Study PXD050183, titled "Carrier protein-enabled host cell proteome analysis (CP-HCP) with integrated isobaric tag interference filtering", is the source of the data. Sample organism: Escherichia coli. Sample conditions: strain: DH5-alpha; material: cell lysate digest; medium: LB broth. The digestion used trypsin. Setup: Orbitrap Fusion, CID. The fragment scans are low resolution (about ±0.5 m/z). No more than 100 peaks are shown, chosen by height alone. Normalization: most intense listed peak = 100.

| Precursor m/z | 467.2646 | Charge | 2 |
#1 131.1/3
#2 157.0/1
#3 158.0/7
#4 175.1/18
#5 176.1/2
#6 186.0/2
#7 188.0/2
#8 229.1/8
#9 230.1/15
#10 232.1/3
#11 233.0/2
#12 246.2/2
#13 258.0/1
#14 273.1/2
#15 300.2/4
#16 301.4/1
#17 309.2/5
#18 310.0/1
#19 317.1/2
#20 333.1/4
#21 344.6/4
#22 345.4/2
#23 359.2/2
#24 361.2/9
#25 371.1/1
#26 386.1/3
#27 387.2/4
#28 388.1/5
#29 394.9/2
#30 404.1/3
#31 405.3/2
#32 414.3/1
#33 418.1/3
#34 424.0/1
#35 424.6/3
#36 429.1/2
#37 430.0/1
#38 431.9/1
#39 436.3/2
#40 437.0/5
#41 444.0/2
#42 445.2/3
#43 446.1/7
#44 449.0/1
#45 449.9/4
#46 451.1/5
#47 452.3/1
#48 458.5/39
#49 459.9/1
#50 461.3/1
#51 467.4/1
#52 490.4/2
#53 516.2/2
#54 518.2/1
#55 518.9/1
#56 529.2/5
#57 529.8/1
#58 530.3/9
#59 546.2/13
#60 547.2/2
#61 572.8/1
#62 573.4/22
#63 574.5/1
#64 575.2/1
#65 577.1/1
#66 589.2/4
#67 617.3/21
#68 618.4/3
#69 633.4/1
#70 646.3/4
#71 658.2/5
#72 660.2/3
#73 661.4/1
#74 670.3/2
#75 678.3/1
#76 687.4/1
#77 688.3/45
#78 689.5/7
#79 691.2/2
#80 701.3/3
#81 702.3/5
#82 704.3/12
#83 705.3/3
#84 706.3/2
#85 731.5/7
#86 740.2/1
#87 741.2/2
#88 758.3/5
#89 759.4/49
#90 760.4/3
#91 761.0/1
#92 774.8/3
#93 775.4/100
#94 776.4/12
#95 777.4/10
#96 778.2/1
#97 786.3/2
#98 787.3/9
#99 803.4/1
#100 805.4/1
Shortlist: {"[TMT6plex]-MGQAAAR": "high, 99%"}
Modified residues: a TMT 6/10/11-plex tag on the N-terminus | Calculated monoisotopic mass: 932.5065 Da | Precursor error: +8.7 ppm | Intensity explained: 44% | Bonds covered: 5 of 6 | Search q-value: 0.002 | Source protein: Malate dehydrogenase (mdh, P61891) | Residues: 227-233 | Organism: Escherichia coli | Observed mass: 932.515 Da | Order taken from the database: G2-Q3
Fragment annotation: y1 at 175.1; y3 at 317.1; y6 at 573.4; b1 at 361.2; b3 at 546.2; b4 at 617.3; b5 at 688.3; b6 at 759.4; y1-NH3 at 158.0; y2-NH3 at 229.1; y3-NH3 at 300.2; b3-NH3 at 529.2; a1 at 333.1; parent-H2O^2 at 458.5; b3 isotope at 547.2; y6 isotope at 574.5; b4 isotope at 618.4; b5 isotope at 689.5; b6 isotope at 760.4